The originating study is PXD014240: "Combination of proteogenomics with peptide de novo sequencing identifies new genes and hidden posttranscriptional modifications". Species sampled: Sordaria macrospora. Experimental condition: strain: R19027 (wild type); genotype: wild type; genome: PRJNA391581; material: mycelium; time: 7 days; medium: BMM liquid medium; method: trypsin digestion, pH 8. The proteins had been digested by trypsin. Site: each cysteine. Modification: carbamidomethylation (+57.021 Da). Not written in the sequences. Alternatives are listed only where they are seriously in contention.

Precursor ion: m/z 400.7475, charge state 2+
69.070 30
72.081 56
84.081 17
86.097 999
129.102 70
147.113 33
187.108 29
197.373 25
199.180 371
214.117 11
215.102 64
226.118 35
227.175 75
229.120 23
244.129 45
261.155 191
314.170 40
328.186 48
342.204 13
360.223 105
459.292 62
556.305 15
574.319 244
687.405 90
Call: ILDVVNK
Conf.: 99%
Other contenders: nothing close
Modifications: none | Precursor mass error: +0.1 ppm | Backbone bonds with an ion: 6 of 6 | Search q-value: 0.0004
Interpreted peaks:
mz,ion
147.11,y(1)
261.16,y(2)
360.22,y(3)
459.29,y(4)
574.32,y(5)
687.41,y(6)
227.18,b(2)
342.20,b(3)
129.10,y(1)-H2O
244.13,y(2)-NH3
556.31,y(5)-H2O
199.18,a(2)
187.11,int(DV-CO)
214.12,int(VN)
215.10,int(DV)
229.12,int(LD)
314.17,int(DVV)
328.19,int(LDV)
72.08,immonium V
84.08,immonium K-NH3
86.10,immonium L/I